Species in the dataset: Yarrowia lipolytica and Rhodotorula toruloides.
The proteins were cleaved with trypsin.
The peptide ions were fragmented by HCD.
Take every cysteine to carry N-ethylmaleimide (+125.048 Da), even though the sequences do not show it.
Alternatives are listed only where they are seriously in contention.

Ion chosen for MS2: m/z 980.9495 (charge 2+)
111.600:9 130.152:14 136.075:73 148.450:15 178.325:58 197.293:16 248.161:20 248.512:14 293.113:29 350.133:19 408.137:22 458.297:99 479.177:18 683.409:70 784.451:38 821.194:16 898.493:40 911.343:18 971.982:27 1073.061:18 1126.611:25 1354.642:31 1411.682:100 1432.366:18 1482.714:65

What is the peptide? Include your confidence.
ADYEAGCDLNTPQPLTK 0.99

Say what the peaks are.
m/z 248.161: y2
m/z 458.297: y4
m/z 683.409: y6
m/z 784.451: y7
m/z 898.493: y8
m/z 1126.611: y10
m/z 1354.642: y11
m/z 1411.682: y12
m/z 1482.714: y13
m/z 350.133: b3
m/z 479.177: b4
m/z 293.113: internal YE
m/z 408.137: internal DYE
m/z 136.075: imm(Y)

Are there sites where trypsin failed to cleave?
Missed sites: 0.